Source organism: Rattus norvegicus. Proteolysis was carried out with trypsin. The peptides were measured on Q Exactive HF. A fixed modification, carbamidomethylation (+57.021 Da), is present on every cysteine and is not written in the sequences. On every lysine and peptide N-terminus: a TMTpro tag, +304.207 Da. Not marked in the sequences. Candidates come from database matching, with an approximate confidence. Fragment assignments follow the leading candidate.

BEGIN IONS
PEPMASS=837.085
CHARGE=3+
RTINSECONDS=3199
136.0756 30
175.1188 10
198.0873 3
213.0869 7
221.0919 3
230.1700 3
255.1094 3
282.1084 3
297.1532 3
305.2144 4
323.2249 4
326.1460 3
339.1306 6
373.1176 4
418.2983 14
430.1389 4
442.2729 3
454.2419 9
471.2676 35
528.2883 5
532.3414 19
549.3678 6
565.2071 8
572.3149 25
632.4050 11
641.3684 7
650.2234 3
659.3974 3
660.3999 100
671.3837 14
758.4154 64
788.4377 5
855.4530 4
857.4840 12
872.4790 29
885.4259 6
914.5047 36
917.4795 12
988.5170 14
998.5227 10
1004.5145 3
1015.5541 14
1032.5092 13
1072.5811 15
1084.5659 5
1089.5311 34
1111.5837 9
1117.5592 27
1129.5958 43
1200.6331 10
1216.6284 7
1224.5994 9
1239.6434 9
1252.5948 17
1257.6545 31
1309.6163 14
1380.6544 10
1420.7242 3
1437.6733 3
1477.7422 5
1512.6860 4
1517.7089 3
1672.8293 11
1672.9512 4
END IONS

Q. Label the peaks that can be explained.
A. 660.3999 [b3], 758.4154 [y7], 1129.5958 [y12], 914.5047 [y9], 471.2676 [y4], 1089.5311 [b7], 1257.6545 [y14], 136.0756 [Imm-Y], 872.4790 [b5], 572.3149 [y5], 532.3414 [b2], 1252.5948 [b8], 1072.5811 [y11], 671.3837 [y6], 1309.6163 [b9], 418.2983 [b1], 1015.5541 [y10], 1032.5092 [b6], 857.4840 [y8], 632.4050 [a3], 1200.6331 [y13], 1380.6544 [b10], 175.1188 [y1], 998.5227 [y10-NH3], 1224.5994 [a8], 1239.6434 [y14-H2O], 454.2419 [y4-NH3], 1111.5837 [y12-H2O], 213.0869 [int. PD], 1477.7422 [y16], 373.1176 [int. PDC], 305.2144 [whole tag], 855.4530 [b5-NH3], 430.1389 [int. PDCG], 1437.6733 [b11], 1004.5145 [a6], 1420.7242 [y15], 221.0919 [int. GY], 650.2234 [int. PDCGYG], 297.1532 [int. PAQ]

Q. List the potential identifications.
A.
1. LNQPDCGYGAGGTGVSVTPAQR (prob. 0.99)